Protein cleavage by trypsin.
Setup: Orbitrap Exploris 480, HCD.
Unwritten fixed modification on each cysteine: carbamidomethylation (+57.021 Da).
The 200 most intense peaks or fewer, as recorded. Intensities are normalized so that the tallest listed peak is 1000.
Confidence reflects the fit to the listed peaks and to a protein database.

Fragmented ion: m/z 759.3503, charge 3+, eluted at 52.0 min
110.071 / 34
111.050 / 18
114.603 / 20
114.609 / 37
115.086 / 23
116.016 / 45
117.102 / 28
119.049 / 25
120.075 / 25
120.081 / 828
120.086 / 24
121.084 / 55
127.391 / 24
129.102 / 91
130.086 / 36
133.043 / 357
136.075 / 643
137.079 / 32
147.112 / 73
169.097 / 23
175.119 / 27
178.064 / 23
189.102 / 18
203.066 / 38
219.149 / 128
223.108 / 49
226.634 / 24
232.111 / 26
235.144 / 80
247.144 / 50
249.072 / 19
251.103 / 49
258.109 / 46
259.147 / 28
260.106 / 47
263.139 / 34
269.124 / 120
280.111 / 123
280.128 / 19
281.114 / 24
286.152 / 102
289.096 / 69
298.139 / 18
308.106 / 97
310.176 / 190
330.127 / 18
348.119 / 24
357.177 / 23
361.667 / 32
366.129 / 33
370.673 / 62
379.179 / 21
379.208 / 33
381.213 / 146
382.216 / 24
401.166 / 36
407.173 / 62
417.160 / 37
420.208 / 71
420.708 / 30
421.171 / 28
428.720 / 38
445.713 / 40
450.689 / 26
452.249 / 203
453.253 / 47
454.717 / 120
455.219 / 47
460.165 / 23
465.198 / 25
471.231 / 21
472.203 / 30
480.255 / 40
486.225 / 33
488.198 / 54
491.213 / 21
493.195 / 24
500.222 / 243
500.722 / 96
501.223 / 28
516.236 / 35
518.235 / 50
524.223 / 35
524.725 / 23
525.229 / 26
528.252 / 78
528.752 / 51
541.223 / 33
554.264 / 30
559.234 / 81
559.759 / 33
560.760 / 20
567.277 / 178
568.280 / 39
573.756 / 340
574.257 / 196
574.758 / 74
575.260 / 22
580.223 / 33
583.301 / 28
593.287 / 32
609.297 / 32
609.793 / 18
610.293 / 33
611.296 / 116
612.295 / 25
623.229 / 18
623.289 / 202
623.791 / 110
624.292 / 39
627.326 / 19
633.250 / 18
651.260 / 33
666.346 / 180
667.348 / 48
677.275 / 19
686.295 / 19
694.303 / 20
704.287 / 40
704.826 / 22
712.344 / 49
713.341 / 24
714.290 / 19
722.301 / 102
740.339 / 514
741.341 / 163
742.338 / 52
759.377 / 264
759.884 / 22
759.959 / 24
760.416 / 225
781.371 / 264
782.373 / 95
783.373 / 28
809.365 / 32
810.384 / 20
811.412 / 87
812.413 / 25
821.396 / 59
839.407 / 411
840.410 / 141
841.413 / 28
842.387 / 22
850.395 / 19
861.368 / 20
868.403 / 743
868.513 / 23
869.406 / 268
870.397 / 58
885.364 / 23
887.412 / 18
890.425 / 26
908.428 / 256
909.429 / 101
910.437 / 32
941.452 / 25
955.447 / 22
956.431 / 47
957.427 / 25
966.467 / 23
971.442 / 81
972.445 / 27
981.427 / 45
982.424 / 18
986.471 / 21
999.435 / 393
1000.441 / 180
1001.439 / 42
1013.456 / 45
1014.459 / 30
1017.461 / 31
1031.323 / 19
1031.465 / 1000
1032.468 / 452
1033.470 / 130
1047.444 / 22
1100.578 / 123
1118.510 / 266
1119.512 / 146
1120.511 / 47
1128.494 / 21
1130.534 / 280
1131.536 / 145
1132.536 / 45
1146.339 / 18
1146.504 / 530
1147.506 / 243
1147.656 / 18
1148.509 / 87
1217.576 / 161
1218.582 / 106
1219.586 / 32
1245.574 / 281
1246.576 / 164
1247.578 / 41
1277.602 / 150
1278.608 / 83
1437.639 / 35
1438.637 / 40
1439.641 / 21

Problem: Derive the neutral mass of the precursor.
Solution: It is 2275.029 Da, since (m/z − 1.00728) × 3 gives that value.

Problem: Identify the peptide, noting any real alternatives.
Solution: ERPPMEVCFVYSDVDAAYK 99%

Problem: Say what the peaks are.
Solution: imm(F) 120.081; imm(F) iso1 121.084; y1-H2O 129.102; y1-NH3 130.086; imm(C(cam)) 133.043; imm(Y) 136.075; imm(Y) iso1 137.079; y1 147.112; internal SD 203.066; internal FV-CO 219.149; internal YS-CO 223.108; internal VC-CO 232.111; internal VY-CO 235.144; internal FV 247.144; internal YS 251.103; internal DAA 258.109; internal VC 260.106; internal VY 263.139; b2-NH3 269.124; internal CF-CO 280.111; internal CF-CO iso1 281.114; b2 286.152; internal CF 308.106; y2 310.176; internal DVD 330.127; internal YSD-H2O 348.119; internal VDAA 357.177; b6-H2O^2+ 361.667; internal YSD 366.129; b6^2+ 370.673; y3 381.213; y3 iso1 382.216; internal DVDA 401.166; internal VCF 407.173; internal SDVD 417.160; b7^2+ 420.208; b7^2+ iso1 420.708; internal DAAY 421.171; y4 452.249; y4 iso1 453.253; internal VYSD 465.198; b4 480.255; b8-H2O^2+ 491.213; b8^2+ 500.222; b8^2+ iso1 500.722; b8^2+ iso2 501.223; y9^2+ 516.236; internal PPMEV 554.264; y5 567.277; y5 iso1 568.280; b9^2+ 573.756; b9^2+ iso1 574.257; b9^2+ iso2 574.758; b9^2+ iso3 575.260; a5 583.301; b5-H2O 593.287; b5 611.296; b5 iso1 612.295; b10^2+ 623.289; b10^2+ iso1 623.791; b10^2+ iso2 624.292; y6 666.346; y6 iso1 667.348; b11^2+ 704.826; a6 712.344; a6 iso1 713.341; internal PPMEVC 714.290; b6 740.339; b6 iso1 741.341; b6 iso2 742.338; y7 781.371; y7 iso1 782.373; y7 iso2 783.373; a7 811.412; a7 iso1 812.413; b7-H2O 821.396; b7 839.407; b7 iso1 840.410; b7 iso2 841.413; y8-H2O 850.395; y8 868.403; y8 iso1 869.406; a8 971.442; a8 iso1 972.445; b8-H2O 981.427; b8-H2O iso1 982.424; b8 999.435; b8 iso1 1000.441; b8 iso2 1001.439; y9-H2O 1013.456; y9-H2O iso1 1014.459; y9 1031.465; y9 iso1 1032.468; y9 iso2 1033.470; a9 1118.510; a9 iso1 1119.512; a9 iso2 1120.511; b9-H2O 1128.494; y10 1130.534; y10 iso1 1131.536; y10 iso2 1132.536; b9 1146.504; b9 iso1 1147.506; b9 iso2 1148.509; a10 1217.576; a10 iso1 1218.582; a10 iso2 1219.586; b10 1245.574; b10 iso1 1246.576; b10 iso2 1247.578; y11 1277.602; y11 iso1 1278.608; y12 1437.639; y12 iso1 1438.637; y12 iso2 1439.641

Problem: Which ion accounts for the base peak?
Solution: It is y9 at m/z 1031.465: the last 9 residues (YSDVDAAYK), charge 1+.

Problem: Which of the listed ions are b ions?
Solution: b2, b4, b5, b6, b7, b8, b9, b10 and b11.

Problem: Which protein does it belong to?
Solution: VOC domain-containing protein (LOC100527071, C6T374, Glycine max), residues 78 to 96.